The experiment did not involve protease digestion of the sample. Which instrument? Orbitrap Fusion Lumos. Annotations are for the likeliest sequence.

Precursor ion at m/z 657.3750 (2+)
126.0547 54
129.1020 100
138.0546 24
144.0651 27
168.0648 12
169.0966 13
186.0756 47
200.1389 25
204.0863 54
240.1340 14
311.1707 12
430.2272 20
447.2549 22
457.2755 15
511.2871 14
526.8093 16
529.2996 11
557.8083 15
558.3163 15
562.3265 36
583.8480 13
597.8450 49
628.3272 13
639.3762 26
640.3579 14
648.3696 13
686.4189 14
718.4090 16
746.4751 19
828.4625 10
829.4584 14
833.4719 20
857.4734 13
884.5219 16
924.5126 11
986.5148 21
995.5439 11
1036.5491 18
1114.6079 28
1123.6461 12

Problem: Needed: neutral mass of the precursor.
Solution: The m/z less the proton mass (1.00728), all multiplied by 2, is 1312.735 Da.

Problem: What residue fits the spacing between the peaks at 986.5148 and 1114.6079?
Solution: A difference of 128.0931 is observed; it matches lysine (K), residue mass 128.0950.

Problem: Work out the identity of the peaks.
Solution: b12²⁺ 597.8450; b11²⁺ 562.3265; y11 1114.6079; b2 200.1389; y10 986.5148; y5 430.2272; b8 884.5219; b10²⁺ 526.8093; b4 457.2755; y11²⁺ 557.8083; b6 686.4189; int PAA 240.1340; y9 857.4734; precursor-H2O²⁺ 648.3696; y7 628.3272; b11 1123.6461; int PAAA 311.1707

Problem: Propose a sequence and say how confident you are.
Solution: AKKETKPTPAAAT, probability 0.99

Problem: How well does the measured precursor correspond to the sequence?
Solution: Calculated m/z 657.3748 implies an error of +0.3 ppm.

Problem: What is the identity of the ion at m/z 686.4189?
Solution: For m/z 686.4189, the assignment is b6: the first 6 residues (AKKETK), charge 1+.

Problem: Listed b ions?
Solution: b2, b4, b6, b8, b10, b11 and b12.